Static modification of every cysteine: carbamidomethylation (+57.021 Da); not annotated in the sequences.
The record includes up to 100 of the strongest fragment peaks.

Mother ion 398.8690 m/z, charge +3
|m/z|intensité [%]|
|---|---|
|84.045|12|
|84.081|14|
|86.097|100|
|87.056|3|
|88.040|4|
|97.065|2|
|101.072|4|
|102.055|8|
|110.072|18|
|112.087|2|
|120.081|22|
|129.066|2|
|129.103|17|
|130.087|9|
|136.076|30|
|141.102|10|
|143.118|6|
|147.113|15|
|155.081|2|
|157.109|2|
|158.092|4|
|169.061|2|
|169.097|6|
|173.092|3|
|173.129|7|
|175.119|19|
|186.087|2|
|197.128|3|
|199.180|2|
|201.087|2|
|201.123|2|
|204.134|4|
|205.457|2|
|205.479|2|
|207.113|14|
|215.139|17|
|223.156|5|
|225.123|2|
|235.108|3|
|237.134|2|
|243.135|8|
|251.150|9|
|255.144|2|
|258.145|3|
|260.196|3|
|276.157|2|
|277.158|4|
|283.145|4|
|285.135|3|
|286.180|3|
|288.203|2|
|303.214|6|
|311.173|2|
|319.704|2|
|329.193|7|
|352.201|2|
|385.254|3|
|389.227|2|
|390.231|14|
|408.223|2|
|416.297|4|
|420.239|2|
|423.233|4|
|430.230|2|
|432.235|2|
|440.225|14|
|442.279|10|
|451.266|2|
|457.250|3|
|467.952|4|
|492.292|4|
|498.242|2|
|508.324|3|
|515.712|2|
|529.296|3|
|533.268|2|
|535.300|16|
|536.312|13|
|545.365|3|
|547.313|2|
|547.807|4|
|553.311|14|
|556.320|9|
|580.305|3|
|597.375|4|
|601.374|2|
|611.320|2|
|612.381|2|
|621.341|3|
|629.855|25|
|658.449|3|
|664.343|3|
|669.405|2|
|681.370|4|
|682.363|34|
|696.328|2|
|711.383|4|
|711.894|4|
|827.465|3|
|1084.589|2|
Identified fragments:
m/z 147.113: y1+ +K
m/z 553.311: y4+ +RYS
m/z 277.158: y4++
m/z 681.370: y5+ +Q
m/z 129.103: y1-H2O+
m/z 130.087: y1-NH3+
m/z 535.300: y4-H2O+
m/z 664.343: y5-NH3+
m/z 84.045: E-H2O immonium
m/z 84.081: K-NH3 immonium
m/z 87.056: N immonium
m/z 101.072: Q immonium
m/z 102.055: E immonium
m/z 112.087: R-NH3 immonium
m/z 136.076: Y immonium
Best candidate: AQANEQRYSK (90%)
PTMs: none | Molecular formula: C49H79N17O18 | Share of listed intensity explained: 23% | Backbone bonds with an ion: 3 of 9 | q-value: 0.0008 | Protein's organism: Homo sapiens | Precursor neutral mass: 1193.585 Da

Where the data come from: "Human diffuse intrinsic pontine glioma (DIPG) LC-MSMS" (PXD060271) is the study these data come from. The material is from Homo sapiens. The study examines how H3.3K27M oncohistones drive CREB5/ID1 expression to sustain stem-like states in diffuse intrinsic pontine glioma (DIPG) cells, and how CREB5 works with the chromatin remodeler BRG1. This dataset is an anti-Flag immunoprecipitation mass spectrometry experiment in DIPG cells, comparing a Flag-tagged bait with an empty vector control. Sample details: material: cells; extract: anti-Flag immunoprecipitation. The proteins were cleaved with trypsin. MS instrument: Q Exactive HF | fragmentation: HCD.